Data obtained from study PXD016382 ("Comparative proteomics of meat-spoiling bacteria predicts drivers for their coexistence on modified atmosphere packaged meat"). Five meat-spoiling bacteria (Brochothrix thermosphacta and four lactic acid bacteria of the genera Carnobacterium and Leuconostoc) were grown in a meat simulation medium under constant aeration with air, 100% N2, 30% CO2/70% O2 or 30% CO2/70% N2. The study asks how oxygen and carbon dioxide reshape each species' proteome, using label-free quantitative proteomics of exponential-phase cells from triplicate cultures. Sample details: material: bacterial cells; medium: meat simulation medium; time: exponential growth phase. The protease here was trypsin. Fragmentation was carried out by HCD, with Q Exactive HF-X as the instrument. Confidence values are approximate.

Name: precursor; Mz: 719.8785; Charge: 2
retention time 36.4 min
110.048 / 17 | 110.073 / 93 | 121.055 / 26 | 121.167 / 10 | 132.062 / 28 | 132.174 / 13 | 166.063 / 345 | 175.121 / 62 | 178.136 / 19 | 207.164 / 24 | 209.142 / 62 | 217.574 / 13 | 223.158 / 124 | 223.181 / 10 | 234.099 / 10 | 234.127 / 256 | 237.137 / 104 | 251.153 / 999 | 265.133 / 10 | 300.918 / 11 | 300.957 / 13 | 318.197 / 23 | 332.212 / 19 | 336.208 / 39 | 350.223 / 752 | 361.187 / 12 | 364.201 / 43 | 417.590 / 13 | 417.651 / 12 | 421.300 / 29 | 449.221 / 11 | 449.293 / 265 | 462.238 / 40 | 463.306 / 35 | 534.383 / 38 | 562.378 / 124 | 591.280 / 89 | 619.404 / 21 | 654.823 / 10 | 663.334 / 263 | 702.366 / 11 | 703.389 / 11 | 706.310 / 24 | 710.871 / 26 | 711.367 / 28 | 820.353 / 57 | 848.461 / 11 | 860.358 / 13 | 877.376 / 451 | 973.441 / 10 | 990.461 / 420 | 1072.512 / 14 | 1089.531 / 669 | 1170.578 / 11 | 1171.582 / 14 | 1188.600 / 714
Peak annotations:
  175.121 y1
  361.187 y3
  462.238 y4
  591.280 y5
  706.310 y6
  820.353 y7
  877.376 y8
  990.461 y9
  1089.531 y10
  1188.600 y11
  663.334 y12++
  251.153 b2
  350.223 b3
  449.293 b4
  562.378 b5
  619.404 b6
  973.441 y9-NH3
  1072.512 y10-NH3
  1171.582 y11-NH3
  654.823 y12-NH3++
  332.212 b3-H2O
  223.158 a2
  421.300 a4
  534.383 a5
  710.871 precursor-H2O++
  711.367 precursor-NH3++
  209.142 internal HV-CO
  237.137 internal HV
  336.208 internal HVV
  110.073 immonium H
Peptide matches:
1. IHVVLGNDETGER, near certain, 99%
Mods: none
Monoisotopic mass: 1437.7212 Da
Mass error: +14.8 ppm
Bonds covered: 11 of 12
Source protein: Large ribosomal subunit protein bL33 (rpmG, A0AB35FXF1)
Residues: 3-15
Taxon: Leuconostoc gelidum
Measured neutral mass: 1437.742 Da
Order not shown by the fragments: G11-E12